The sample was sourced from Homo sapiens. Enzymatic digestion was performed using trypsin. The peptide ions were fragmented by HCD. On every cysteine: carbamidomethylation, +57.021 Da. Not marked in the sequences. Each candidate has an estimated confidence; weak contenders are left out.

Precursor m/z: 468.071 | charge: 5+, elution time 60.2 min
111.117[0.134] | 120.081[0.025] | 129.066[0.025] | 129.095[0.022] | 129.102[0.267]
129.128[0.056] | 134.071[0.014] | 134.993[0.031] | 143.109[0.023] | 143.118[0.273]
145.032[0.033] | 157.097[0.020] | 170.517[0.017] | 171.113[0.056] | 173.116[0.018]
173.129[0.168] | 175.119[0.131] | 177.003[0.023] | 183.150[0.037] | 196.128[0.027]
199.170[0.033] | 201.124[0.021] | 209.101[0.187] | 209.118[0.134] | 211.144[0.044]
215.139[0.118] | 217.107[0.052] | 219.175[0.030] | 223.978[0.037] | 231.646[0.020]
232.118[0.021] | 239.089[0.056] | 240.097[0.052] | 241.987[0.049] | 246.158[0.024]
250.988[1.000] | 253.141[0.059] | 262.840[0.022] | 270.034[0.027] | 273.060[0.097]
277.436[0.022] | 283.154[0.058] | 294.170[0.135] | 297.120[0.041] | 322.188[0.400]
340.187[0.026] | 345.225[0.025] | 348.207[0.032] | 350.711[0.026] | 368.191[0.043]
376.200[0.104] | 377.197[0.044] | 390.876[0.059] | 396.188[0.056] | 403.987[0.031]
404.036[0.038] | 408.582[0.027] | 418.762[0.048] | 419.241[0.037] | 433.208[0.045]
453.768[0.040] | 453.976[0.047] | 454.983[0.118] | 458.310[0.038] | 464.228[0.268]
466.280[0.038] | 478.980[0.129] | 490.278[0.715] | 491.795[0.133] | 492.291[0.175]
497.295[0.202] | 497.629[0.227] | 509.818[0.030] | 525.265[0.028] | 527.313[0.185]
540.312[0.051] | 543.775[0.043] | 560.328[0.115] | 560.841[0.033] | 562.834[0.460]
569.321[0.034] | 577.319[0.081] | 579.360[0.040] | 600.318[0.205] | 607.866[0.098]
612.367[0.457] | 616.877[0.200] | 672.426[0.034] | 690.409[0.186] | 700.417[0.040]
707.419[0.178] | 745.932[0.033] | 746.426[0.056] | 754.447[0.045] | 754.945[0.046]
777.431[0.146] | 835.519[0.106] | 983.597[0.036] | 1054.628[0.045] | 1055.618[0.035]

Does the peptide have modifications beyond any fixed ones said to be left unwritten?
No, none to report.

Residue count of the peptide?
It has 21 residues.

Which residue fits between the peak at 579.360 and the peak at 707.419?
The gap equals 128.059 and corresponds to glutamine (Q), which has a residue mass of 128.059.

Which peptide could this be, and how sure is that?
AHIPAPLEQGVVAAFKQLYKR
How sure: secure, 99%

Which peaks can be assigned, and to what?
b5 at 490.278 | y9^2+ at 562.834 | y10^2+ at 612.367 | b3 at 322.188 | b2 at 209.101 | y12^2+ at 690.409 | y8^2+ at 527.313 | y5 at 707.419 | b6^2+ at 294.170 | y7^2+ at 491.795 | y1 at 175.119 | y6 at 835.519 | y13^2+ M+1 at 754.945 | y13^2+ at 754.447 | y4 at 579.360 | b7 at 700.417 | y3 at 466.280 | b4 at 419.241 | y19-H2O^2+ at 1055.618 | b6-H2O at 569.321 | y13-NH3^2+ at 745.932 | internal PLEQG at 525.265 | y10^3+ at 408.582 | internal PLE at 340.187 | b7^2+ at 350.711 | imm F at 120.081

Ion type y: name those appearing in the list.
y1, y3, y4, y5, y6, y7, y8, y9, y10, y12 and y13.

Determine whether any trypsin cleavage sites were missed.
Yes, 2: after K16 and K20.